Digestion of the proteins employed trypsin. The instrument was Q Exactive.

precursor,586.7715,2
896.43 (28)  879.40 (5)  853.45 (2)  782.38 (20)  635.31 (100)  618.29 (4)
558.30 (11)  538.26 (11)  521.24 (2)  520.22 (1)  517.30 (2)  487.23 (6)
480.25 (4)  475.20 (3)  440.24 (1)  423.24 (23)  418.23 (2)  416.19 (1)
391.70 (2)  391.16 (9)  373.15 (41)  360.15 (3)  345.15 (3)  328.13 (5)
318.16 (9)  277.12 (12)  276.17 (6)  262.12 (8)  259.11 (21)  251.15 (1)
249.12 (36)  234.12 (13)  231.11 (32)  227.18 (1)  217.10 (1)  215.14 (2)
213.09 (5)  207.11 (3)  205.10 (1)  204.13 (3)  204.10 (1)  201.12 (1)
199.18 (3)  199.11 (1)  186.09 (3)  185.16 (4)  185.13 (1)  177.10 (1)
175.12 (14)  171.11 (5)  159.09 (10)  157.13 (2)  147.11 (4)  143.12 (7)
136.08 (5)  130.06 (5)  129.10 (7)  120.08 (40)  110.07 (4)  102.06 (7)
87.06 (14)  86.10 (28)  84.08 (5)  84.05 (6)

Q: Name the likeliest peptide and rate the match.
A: EFNFPDFTR
Conf.: 0.99
Competing matches: none found

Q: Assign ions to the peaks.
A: {"84.05": "immonium E-H2O", "87.06": "immonium N", "102.06": "a1", "120.08": "immonium F", "175.12": "y1", "213.09": "int PD", "234.12": "int FN-CO", "249.12": "a2", "259.11": "b2-H2O", "262.12": "int FN", "276.17": "y2", "277.12": "b2", "318.16": "y5^2", "360.15": "int FPD", "373.15": "b3-H2O", "391.16": "b3", "391.70": "y6^2", "423.24": "y3", "520.22": "b4-H2O", "521.24": "y4-NH3", "538.26": "y4", "618.29": "y5-NH3", "635.31": "y5", "782.38": "y6", "879.40": "y7-NH3", "896.43": "y7"}

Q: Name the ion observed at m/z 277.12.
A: m/z 277.12 represents b2, namely the first 2 residues (EF), charge 1+.

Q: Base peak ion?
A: m/z: 635.31 | Ion: y5 | Description: the last 5 residues (PDFTR), charge 1+

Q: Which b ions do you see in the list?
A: b2 and b3.

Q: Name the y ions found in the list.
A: y1, y2, y3, y4, y5, y6 and y7.